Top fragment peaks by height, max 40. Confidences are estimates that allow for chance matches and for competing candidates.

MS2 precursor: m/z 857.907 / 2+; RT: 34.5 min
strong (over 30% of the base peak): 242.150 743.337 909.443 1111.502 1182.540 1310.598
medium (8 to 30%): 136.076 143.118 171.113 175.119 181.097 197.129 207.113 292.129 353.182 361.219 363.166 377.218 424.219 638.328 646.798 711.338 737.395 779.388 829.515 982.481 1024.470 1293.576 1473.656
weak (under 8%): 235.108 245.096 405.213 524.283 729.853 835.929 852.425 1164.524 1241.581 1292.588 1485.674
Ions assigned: 136.076 (Y immonium), 143.118 (a2), 171.113 (b2), 175.119 (y1), 207.113 (AY-CO internal), 235.108 (AY internal), 242.150 (b3), 292.129 (YQ internal), 361.219 (y3), 363.166 (AYQ internal), 377.218 (a4), 405.213 (b4), 524.283 (y4), 638.328 (y5), 646.798 (y12-H2O++), 737.395 (y6), 852.425 (y7), 909.443 (y8), 1024.470 (y9), 1111.502 (y10), 1164.524 (y11-H2O), 1182.540 (y11), 1292.588 (y12-H2O), 1293.576 (y12-NH3), 1310.598 (y12), 1473.656 (y13)
Peptide: GLAYQASDGDVNYSVR 99%
Formula: C73H111N21O27
Calculated monoisotopic mass: 1713.7958 Da
Bond coverage: 13 of 15
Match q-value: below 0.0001
Protein match: Cysteine--tRNA ligase (cysS, Q0KCA9)
Protein positions: 134-149
Organism: Cupriavidus necator
Neutral mass: 1713.799 Da

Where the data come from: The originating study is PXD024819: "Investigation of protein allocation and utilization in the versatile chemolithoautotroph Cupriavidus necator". Sampled organism(s): Cupriavidus necator H16. Bead-beating lysis in urea/TEAB, DTT reduction, chloroacetamide alkylation, Lys-C and trypsin digestion, SPE cleanup; nanoLC C18 (50 cm) 90 min gradient on Q Exactive HF, data-dependent top-8 acquisition, label-free. Protein cleavage by trypsin. Which instrument and fragmentation? Q Exactive HF and HCD.